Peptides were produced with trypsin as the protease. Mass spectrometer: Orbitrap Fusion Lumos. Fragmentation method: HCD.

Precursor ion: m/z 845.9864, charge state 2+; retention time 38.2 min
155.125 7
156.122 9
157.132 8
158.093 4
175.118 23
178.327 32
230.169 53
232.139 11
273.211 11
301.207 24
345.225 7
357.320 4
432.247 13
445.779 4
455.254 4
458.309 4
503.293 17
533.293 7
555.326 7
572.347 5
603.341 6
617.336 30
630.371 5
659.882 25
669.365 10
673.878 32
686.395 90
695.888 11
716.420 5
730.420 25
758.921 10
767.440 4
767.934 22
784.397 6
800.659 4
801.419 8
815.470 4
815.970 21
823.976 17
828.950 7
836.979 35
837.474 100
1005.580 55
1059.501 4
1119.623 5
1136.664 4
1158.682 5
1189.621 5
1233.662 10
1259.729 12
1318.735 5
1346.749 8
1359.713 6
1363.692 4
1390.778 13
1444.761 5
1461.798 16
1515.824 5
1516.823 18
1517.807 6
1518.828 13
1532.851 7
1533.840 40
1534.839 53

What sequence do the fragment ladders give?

In neutral form, the 2+ precursor at m/z 845.9864 has a mass of 1689.958 Da.

Stepping through the y ions from the C-terminus, beginning from water plus a proton (19.018):
y1 175.118: +156.100 = R
y2 232.139: +57.021 = G
y3 345.225: +113.086 = L/I
y4 458.309: +113.084 = L/I
y5 572.347: +114.038 = N
y6 686.395: +114.048 = N
y7 801.419: +115.024 = D
y8 1158.682: +357.263 = K(+229.16)
y9 1259.729: +101.047 = T
y10 1390.778: +131.049 = M
From the last y ion to the intact peptide (MH+): 300.19 = A with the terminal +229.16

From a start of one proton (1.007), the b ions read from the N-terminal end:
b1 301.207: +300.200 = A with the terminal +229.16
b2 432.247: +131.040 = M
b3 533.293: +101.046 = T
b5 1005.580: +472.287 = perhaps D + K(+229.16) (order unknown)
b6 1119.623: +114.043 = N
b7 1233.662: +114.039 = N
b8 1346.749: +113.087 = L/I
Remaining mass between the last b ion and MH+ - H2O: 326.21 = an open gap

With a calculated mass of 1689.960 Da, (tmt)-AMTK(tmt)DNNLLGR is the matched peptide. The steps do not tell L from I, so the letters chosen there are not shown by the ladders.

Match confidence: 0.99
Peaks accounted for:
837.474  prec-NH3 2+
686.395  y6
1005.580  b5
230.169  intact tag
836.979  prec-H2O 2+
673.878  b8 2+
617.336  b7 2+
730.420  b9 2+
301.207  b1
175.118  y1
503.293  b5 2+
1390.778  y10
432.247  b2
1259.729  y9
695.888  y10 2+
232.139  y2
273.211  a1
669.365  y6-NH3
1233.662  b7
1346.749  b8
801.419  y7
345.225  y3
533.293  b3
555.326  y5-NH3
784.397  y7-NH3
1158.682  y8
572.347  y5
1119.623  b6
630.371  y9 2+
158.093  y1-NH3
458.309  y4